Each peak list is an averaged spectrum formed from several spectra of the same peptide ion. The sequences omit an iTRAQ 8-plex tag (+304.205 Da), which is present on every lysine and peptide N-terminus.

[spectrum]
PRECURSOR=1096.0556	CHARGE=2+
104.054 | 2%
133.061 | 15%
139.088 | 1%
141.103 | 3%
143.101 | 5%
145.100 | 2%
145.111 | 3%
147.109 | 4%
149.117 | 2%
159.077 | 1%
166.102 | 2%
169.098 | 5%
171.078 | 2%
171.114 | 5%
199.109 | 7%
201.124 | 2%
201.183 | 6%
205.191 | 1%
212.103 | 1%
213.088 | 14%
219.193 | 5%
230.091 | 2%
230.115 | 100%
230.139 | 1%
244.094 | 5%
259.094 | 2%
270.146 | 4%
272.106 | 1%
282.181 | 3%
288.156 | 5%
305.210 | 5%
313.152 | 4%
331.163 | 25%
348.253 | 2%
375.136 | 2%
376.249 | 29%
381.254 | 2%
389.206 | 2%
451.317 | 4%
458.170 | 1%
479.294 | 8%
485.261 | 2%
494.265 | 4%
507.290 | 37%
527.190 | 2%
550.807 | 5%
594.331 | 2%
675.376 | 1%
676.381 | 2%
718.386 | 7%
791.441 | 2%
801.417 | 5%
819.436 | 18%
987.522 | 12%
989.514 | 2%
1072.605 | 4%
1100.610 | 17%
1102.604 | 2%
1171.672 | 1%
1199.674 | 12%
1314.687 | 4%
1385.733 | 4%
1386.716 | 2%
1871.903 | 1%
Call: AMPNTPALVN[Deamidated]AGMTSVTPN 0.99
Monoisotopic mass: 2190.0967 Da
Share of listed intensity explained: 85%
Bonds covered: 12 of 18
Protein's organism: Escherichia coli
Interpreted peaks:
  133.061 y1
  230.115 y2
  331.163 y3
  376.249 b1
  507.290 b2
  718.386 b4
  819.436 b5
  987.522 b7
  1100.610 b8
  1199.674 b9
  1314.687 b10
  1385.733 b11
  212.103 y2-H2O
  213.088 y2-NH3
  313.152 y3-H2O
  801.417 b5-H2O
  348.253 a1
  479.294 a2
  791.441 a5
  1072.605 a8
  1171.672 a9
  141.103 internal PA-CO
  169.098 internal PA
  171.114 internal TP-CO
  199.109 internal TP
  201.124 internal VT
  244.094 internal N[Deamidated]AG
  270.146 internal TPA
  282.181 internal PAL
  288.156 internal TSV
  375.136 internal N[Deamidated]AGM
  381.254 internal PALV
  389.206 internal TSVT
  594.331 internal PNTPAL
  104.054 imm. M
  305.210 tag ion
  1386.716 b11 iso1

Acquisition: The sample was prepared from Escherichia coli. Fragmented by HCD.